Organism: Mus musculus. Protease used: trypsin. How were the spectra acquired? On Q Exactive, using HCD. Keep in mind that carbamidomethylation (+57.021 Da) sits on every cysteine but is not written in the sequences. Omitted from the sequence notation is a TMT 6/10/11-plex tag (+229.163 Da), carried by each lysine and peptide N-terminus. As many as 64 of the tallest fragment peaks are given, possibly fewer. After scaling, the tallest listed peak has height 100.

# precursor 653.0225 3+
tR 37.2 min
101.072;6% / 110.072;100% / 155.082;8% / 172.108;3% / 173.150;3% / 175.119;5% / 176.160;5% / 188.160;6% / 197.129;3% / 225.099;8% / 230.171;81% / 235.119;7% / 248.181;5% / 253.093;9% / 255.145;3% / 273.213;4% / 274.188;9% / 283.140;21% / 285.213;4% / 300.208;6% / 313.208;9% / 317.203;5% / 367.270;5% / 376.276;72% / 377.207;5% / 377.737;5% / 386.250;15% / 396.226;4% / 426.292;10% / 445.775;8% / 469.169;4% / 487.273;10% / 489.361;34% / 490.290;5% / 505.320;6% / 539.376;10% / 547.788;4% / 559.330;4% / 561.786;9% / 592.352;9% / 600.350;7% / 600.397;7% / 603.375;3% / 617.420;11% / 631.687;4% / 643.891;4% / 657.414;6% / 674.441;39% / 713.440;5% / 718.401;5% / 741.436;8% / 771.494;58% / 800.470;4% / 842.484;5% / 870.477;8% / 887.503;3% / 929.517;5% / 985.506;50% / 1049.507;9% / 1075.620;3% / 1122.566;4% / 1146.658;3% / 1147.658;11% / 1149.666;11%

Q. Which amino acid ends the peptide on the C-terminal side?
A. Lysine (K).

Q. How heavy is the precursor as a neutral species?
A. From (m/z − 1.00728) × 3 we get 1956.046 Da.

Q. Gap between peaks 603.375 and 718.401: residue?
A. Gap of 115.026 observed, consistent with residue mass 115.027 for aspartate (D).

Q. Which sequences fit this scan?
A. M(ox)LLDSEDHPGQLK
Estimated confidence: very strong, 99%
Not ruled out: n/a

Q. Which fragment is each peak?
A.
101.072,immonium Q
110.072,immonium H
155.082,PG internal
225.099,DH-CO internal
230.171,intact tag
235.119,HP internal
253.093,DH internal
283.140,PGQ internal
376.276,y1
377.207,b1
377.737,y5-NH3²⁺
386.250,y5²⁺
396.226,PGQL internal
426.292,b2-CH4SO
469.169,SEDH internal
489.361,y2
490.290,b2
539.376,b3-CH4SO
600.397,y3-NH3
603.375,b3
617.420,y3
631.687,prec-CH4SO³⁺
657.414,y4-NH3
674.441,y4
718.401,b4
741.436,b5-CH4SO
771.494,y5
870.477,b6-CH4SO
985.506,b7-CH4SO
1049.507,b7
1122.566,b8-CH4SO
Likely also present: AGELISEK (2+, m/z 652.90): b3 487.273, y2 505.320, y3 592.352, b5 713.440, b6 800.470, b7 929.517